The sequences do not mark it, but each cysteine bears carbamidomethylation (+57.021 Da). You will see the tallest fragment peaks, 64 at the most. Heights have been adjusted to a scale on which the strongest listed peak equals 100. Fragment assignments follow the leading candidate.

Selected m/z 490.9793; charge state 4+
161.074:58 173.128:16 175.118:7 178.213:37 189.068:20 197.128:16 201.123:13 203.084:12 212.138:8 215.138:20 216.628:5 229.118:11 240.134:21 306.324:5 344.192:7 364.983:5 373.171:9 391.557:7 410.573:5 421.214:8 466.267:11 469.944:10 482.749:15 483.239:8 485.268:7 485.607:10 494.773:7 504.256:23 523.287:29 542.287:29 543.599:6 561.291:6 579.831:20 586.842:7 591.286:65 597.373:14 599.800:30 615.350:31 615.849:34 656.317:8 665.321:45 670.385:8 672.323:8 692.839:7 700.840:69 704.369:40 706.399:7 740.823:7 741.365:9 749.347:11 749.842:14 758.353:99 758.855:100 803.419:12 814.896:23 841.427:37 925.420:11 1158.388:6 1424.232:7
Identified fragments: 175.118 -> y1+ +R, 504.256 -> y4+ +SQN, 591.286 -> y5+ +S, 704.369 -> y6+ +L, 841.427 -> y7+ +H, 421.214 -> y7++, 542.287 -> y8++ +K(+114.04), 599.800 -> y9++ +D, 665.321 -> y10++ +M, 700.840 -> y11++ +A, 758.353 -> y12++ +D, 814.896 -> y13++ +L, 543.599 -> y13+++, 189.068 -> b2+ +GM, 656.317 -> y10-H2O++, 749.347 -> y12-H2O++, 749.842 -> y12-NH3++, 161.074 -> a2+, 173.128 -> int SL-CO, 201.123 -> int SL, 203.084 -> int AM, 229.118 -> int LD, 373.171 -> int GSLD, 758.855 -> y12++ 13C
Putative IDs: {"GMGSLDAMDK(+114.04)HLSSQNR": "secure"}
Mods: a diglycine remnant of ubiquitin on K10; Share of listed intensity explained: 64%; Source protein: Inosine-5'-monophosphate dehydrogenase 2 (IMPDH2, P12268); Organism: Homo sapiens; Observed mass: 1959.888 Da

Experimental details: Sample species: Homo sapiens. The sample: strain: HEK293T; material: cells; extract: K-ε-GG ubiquitin remnant peptide enrichment. Peptides were generated by digestion with trypsin. The measurements used Orbitrap Fusion Lumos as the mass spectrometer and HCD for fragmentation.